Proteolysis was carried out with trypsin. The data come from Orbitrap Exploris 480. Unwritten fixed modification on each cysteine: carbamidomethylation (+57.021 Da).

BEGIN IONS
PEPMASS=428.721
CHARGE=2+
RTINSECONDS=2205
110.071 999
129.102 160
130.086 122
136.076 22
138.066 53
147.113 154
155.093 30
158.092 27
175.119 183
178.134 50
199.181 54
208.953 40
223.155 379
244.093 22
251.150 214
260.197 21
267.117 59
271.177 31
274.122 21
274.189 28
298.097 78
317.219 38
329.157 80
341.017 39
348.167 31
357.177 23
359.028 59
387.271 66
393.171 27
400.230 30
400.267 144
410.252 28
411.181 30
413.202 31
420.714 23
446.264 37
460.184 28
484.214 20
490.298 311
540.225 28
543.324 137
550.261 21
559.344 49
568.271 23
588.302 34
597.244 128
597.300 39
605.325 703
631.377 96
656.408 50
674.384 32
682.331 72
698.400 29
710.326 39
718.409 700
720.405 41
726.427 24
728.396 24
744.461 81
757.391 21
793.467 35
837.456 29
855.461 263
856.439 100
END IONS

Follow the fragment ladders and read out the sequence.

Precursor m/z = 428.721, charge = 2+, neutral mass = 855.427 Da.

y series, read from the C-terminus, starting from water plus a proton (19.018):
y1 147.113: +128.095 = K
y2 260.197: +113.084 = L/I
y3 317.219: +57.022 = G
y4 446.264: +129.045 = E
y5 559.344: +113.080 = L/I
Remaining mass between the last y ion and MH+: 297.09 = tentatively C(+57.02) + H, order unknown

The b ions, taken from the N-terminus, build up from a proton (1.007):
b2 298.097: +297.090 = tentatively C(+57.02) + H, order unknown
b3 411.181: +113.084 = L/I
b4 540.225: +129.044 = E
b5 597.244: +57.019 = G
b6 710.326: +113.082 = L/I
From the last b ion to the whole peptide (MH+ - H2O): 128.10 = K

These singly charged ions give only part of the sequence: [297.090]LEGLK. Read L as L or I.

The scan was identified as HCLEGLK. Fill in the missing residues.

297.090 = HC(+57.02) (calculated 297.090)
Peptide mass: 855.427 Da (calculated).

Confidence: very high, 99%
Ions assigned:
immonium H	110.071
y1-H2O	129.102
y1-NH3	130.086
y1	147.113
y2	260.197
b2	298.097
y3	317.219
b3-H2O	393.171
b3	411.181
y4	446.264
internal CLEG	460.184
b4	540.225
y5	559.344
b5	597.244
a6	682.331
b6	710.326
parent	856.439